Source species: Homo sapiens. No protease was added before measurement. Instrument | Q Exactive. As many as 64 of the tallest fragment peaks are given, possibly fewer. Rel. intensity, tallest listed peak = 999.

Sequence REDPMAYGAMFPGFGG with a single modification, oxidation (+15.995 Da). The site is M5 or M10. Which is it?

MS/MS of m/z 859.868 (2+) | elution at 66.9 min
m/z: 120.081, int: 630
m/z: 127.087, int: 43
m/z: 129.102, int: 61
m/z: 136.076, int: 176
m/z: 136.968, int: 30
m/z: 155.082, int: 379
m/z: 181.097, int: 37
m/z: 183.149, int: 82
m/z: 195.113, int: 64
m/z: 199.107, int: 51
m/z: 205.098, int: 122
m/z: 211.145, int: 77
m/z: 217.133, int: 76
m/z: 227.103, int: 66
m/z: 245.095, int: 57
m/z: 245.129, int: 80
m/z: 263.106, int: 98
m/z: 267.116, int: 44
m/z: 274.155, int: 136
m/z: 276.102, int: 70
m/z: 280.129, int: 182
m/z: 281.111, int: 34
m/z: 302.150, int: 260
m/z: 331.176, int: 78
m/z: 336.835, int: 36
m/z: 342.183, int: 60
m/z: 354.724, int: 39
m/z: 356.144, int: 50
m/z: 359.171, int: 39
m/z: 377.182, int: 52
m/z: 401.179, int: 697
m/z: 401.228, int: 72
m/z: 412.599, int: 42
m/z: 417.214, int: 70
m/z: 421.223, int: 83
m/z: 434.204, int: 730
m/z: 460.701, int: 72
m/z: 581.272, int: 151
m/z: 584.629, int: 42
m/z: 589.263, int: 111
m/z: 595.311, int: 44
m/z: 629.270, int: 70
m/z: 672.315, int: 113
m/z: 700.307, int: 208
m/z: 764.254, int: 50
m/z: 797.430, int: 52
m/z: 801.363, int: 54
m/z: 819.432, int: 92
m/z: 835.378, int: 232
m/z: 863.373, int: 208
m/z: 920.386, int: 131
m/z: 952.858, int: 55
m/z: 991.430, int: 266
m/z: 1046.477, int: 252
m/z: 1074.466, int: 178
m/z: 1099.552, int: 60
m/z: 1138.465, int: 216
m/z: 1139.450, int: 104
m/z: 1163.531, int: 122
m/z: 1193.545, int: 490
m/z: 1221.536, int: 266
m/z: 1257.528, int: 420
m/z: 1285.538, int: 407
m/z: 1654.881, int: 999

Ion evidence (b6 at 700.307, b7 at 863.373 and b9 at 991.430) fits M10, not M5. It sits on M10: REDPMAYGAM[Oxidation]FPGFGG.

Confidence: very high, 99%
Matched peaks:
| m/z | ion |
|---|---|
| 280.129 | y3 +FGG |
| 434.204 | y5 +PG |
| 581.272 | y6 +F |
| 401.179 | b3 +RED |
| 629.270 | b5 +PM |
| 700.307 | b6 +A |
| 863.373 | b7 +Y |
| 920.386 | b8 +G |
| 460.701 | b8^2 |
| 991.430 | b9 +A |
| 1138.465 | b10 +M[Oxidation] |
| 1285.538 | b11 +F |
| 1074.466 | b10-CH4SO |
| 1221.536 | b11-CH4SO |
| 672.315 | a6 |
| 835.378 | a7 |
| 276.102 | internal-GAM[Oxidation] |
| 302.150 | internal-FPG |
| 359.171 | internal-PGFG |
| 120.081 | imm F |
| 136.076 | imm Y |